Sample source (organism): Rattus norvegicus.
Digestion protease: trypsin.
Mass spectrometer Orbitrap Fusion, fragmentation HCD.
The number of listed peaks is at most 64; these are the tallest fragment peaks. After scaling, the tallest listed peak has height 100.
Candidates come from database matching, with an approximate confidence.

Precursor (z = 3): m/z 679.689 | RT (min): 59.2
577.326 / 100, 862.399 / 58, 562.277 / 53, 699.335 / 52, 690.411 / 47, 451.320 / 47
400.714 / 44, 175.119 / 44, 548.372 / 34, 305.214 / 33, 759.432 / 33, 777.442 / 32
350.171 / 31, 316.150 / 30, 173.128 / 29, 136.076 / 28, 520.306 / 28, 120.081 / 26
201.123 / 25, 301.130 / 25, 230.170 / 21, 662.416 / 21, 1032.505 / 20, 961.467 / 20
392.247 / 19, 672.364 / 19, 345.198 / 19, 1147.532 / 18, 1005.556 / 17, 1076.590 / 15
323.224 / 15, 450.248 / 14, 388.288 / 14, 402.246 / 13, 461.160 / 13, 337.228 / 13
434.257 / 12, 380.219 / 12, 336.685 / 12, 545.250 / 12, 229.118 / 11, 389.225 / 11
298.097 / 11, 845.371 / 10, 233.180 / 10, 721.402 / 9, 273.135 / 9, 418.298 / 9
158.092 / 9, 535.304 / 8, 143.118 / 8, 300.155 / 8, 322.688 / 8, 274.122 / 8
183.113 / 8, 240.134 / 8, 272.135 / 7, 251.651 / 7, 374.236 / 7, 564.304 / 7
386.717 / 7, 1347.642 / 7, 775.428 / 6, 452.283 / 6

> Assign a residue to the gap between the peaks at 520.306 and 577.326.
The gap is 57.020, which matches glycine (G), residue mass 57.021.

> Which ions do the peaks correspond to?
136.076 immonium Y, 158.092 y1-NH3, 173.128 internal-LS-CO, 175.119 y1, 183.113 internal-LS-H2O, 201.123 internal-LS, 229.118 internal-LD, 272.135 y2-NH3, 273.135 internal-YH-CO, 274.122 internal-C[Carbamidomethyl]L, 298.097 internal-HC[Carbamidomethyl], 300.155 internal-LDA, 301.130 internal-YH, 305.214 whole tag, 316.150 internal-SLD, 350.171 y5++, 392.247 b1, 402.246 y3, 461.160 internal-YHC[Carbamidomethyl], 520.306 b2, 545.250 y4-NH3, 562.277 y4, 577.326 b3, 662.416 a4, 690.411 b4, 699.335 y5, 759.432 b5-H2O, 777.442 b5, 845.371 y6-NH3, 862.399 y6, 961.467 y7, 1005.556 b7, 1032.505 y8, 1076.590 b8, 1147.532 y9, 1347.642 y11

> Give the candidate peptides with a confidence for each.
1. [TMTpro]-SQGLSLDAVYHC[Carbamidomethyl]LNR (secure, 99%)

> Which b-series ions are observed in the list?
b1, b2, b3, b4, b5, b7 and b8.

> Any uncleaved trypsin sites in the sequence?
Missed sites: 0.

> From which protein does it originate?
WD repeat and FYVE domain-containing protein 3 (Wdfy3, A0A8I6A7K7), residues 2083 to 2097; it is shared, with other genes numbering 1.